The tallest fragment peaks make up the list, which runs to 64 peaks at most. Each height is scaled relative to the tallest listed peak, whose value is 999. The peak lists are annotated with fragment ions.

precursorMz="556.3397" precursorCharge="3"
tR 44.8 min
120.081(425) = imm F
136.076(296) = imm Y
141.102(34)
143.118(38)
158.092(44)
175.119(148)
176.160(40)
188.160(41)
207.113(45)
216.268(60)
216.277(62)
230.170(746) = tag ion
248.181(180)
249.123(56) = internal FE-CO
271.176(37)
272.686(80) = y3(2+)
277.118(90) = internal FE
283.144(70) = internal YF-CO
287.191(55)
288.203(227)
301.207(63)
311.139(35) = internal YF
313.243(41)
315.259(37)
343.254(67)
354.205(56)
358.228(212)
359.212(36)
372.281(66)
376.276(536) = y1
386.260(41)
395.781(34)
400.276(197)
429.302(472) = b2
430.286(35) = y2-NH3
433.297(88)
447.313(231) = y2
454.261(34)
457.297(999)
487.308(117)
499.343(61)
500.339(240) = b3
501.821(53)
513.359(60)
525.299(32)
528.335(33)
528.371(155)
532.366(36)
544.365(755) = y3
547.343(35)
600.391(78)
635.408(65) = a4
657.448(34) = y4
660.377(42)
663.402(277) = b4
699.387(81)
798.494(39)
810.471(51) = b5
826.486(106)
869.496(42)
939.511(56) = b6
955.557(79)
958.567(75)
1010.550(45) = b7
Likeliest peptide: K(+229.16)AAYFEALPAK(+229.16) - 95%
Molecular formula: C74[13C]8H129N15[15N]2O19
Theoretical neutral mass: 1665.9860 Da
Explained intensity: 53%
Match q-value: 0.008
Protein match: glutathione transferase (B3VDE4)
Residues: 123-133
Neutral mass: 1665.997 Da
Order not shown by the fragments: K1-A2

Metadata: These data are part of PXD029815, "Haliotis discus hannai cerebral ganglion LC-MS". Species: Haliotis discus hannai. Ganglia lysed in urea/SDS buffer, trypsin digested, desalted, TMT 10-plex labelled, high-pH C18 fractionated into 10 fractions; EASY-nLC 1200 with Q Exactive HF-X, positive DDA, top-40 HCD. Recorded for this sample: run type: fraction series; material: cerebral ganglion; time of day: 00:00 (group D) and 12:00 (group L) mixed in TMT set. Protein cleavage by trypsin. Note that fragmentation was by HCD.